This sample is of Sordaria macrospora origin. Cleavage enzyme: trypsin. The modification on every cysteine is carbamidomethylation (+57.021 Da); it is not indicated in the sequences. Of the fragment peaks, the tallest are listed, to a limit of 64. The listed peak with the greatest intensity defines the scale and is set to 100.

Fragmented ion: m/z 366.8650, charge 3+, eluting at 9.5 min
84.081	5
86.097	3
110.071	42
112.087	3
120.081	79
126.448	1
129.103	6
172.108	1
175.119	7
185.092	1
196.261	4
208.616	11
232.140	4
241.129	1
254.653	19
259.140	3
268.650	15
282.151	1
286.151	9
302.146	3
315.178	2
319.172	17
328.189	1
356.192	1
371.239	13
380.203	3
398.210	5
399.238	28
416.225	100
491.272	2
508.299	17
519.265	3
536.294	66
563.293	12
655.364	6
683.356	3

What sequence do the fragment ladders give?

Precursor (3+) at m/z 366.8650: neutral mass 1097.573 Da.

y series from the C-terminal end, starting value H2O + H+ (19.018):
y1 175.119: +156.101 = R
y2 232.140: +57.021 = G
y3 319.172: +87.032 = S
y4 416.225: +97.053 = P
y5 563.293: +147.068 = F
Difference between MH+ and the last y ion: 535.29 = a gap, not read here

b ladder, starting at 1.007 for a proton, read from the N-terminus:
b2 286.151: +285.144 = a gap, perhaps E + R, or V + W
b3 399.238: +113.087 = L/I
b4 536.294: +137.056 = H
b5 683.356: +147.062 = F

The steps fix <gap 285.144>LHFPSGR, where a mass stands for residues that they leave open. Any L could be I.

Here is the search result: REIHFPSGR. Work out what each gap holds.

The gap of 285.144 is RE, calculated 285.144.
Total: 1097.573 Da calculated, 1097.573 Da from the precursor.

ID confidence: confident
Fragment ions: imm L/I at 86.097; imm H at 110.071; imm R-NH3 at 112.087; imm F at 120.081; y_1 at 175.119; int PS at 185.092; y_4^2 at 208.616; y_2 at 232.140; b_4^2 at 268.650; y_5^2 at 282.151; b_2 at 286.151; y_3-NH3 at 302.146; y_3 at 319.172; a_3 at 371.239; y_4-H2O at 398.210; b_3 at 399.238; y_4 at 416.225; a_4 at 508.299; b_4-NH3 at 519.265; b_4 at 536.294; y_5 at 563.293; a_5 at 655.364; b_5 at 683.356